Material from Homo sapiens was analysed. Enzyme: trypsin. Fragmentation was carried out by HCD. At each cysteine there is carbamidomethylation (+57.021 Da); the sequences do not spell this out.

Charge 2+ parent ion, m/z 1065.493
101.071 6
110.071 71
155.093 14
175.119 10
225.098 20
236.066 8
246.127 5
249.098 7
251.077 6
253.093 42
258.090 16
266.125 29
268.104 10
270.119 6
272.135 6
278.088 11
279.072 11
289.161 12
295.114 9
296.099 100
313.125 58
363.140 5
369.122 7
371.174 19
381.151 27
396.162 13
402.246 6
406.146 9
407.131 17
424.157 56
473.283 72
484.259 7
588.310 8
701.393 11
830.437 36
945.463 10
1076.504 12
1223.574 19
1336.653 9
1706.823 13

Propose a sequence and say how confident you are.
  [+43.0058]-DHQPCIIFMDEIDAIGGR, 99%

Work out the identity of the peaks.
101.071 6 imm. Q
110.071 71 imm. H
155.093 14 unknown
175.119 10 y1
225.098 20 unknown
236.066 8 unknown
246.127 5 unknown
249.098 7 unknown
251.077 6 unknown
253.093 42 unknown
258.090 16 int(PC)
266.125 29 int(HQ)
268.104 10 a2
270.119 6 unknown
272.135 6 y3-NH3
278.088 11 b2-H2O
279.072 11 unknown
289.161 12 y3
295.114 9 unknown
296.099 100 b2
313.125 58 unknown
363.140 5 unknown
369.122 7 unknown
371.174 19 int(PCI)
381.151 27 unknown
396.162 13 a3
402.246 6 y4
406.146 9 b3-H2O
407.131 17 b3-NH3
424.157 56 b3
473.283 72 y5
484.259 7 int(PCII)
588.310 8 y6
701.393 11 y7
830.437 36 y8
945.463 10 y9
1076.504 12 y10
1223.574 19 y11
1336.653 9 y12
1706.823 13 y15

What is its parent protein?
26S proteasome regulatory subunit 10B (PSMC6, P62333), residues 224 to 241.

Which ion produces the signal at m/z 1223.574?
The ion observed at m/z 1223.574 is y11. It represents the last 11 residues (FMDEIDAIGGR), charge 1+.